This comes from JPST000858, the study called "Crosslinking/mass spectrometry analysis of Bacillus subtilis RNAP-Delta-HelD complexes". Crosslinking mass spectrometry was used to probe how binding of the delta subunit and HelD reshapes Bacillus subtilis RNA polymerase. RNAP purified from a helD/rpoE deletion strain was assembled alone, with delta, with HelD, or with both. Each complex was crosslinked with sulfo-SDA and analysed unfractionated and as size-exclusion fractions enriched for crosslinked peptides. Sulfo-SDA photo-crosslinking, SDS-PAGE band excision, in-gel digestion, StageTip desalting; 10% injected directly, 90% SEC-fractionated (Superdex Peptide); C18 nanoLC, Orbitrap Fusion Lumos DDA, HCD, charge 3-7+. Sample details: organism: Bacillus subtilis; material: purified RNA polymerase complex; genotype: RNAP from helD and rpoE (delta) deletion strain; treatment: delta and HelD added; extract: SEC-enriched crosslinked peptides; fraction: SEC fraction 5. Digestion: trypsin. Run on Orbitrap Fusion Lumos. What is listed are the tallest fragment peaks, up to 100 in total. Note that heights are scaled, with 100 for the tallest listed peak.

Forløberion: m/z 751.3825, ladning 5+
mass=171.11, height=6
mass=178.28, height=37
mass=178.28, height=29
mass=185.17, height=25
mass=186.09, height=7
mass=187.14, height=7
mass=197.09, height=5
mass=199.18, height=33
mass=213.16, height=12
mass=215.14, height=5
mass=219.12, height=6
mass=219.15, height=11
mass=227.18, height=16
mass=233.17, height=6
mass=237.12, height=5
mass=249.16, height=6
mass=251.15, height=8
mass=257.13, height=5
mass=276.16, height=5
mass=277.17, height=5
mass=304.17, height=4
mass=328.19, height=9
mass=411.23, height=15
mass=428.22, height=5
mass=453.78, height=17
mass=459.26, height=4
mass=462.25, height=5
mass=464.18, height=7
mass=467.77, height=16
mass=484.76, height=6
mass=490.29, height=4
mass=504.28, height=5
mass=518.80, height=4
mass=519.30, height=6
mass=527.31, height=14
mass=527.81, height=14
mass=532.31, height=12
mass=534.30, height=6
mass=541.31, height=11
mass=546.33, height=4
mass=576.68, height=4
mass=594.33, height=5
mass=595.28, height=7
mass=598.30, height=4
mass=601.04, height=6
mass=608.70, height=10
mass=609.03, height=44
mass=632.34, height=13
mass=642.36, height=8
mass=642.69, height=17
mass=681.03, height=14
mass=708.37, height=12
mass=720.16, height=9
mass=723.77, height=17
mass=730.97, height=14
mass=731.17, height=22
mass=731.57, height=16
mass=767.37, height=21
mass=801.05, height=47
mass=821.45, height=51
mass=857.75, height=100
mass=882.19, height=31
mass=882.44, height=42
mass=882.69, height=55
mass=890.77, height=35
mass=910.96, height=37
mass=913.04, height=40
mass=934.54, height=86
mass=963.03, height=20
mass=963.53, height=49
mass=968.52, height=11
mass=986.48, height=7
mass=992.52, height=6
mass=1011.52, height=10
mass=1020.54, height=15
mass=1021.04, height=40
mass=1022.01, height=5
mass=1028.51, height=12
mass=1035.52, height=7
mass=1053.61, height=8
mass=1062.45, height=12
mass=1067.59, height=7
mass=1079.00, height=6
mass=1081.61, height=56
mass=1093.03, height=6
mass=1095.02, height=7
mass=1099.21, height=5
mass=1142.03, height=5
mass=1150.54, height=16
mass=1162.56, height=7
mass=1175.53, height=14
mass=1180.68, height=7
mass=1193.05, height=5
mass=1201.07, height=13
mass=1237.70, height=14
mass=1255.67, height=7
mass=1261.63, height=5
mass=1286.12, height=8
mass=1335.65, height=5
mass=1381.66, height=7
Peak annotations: b8 at 934.54, b9 at 1081.61, b7 at 821.45, a2 at 199.18, b2 at 227.18, b8²⁺ at 467.77, b7²⁺ at 411.23, b11 at 1237.70, y4 at 532.31, b9²⁺ at 541.31, a9 at 1053.61, y9 at 1162.56, b10 at 1180.68, y2 at 276.16, y20-H2O²⁺ at 1193.05, y10 at 1261.63, b5 at 594.33, b8-NH3²⁺ at 459.26, internal-FVG at 304.17
Suggested sequence: ILTEHLNIFVGLTDEAQHAEIM[Oxidation]VEKEEDQKEK - 90%
Matched intensity: 23%; Bonds covered: 11 of 31; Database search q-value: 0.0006; Neutral mass: 3751.876 Da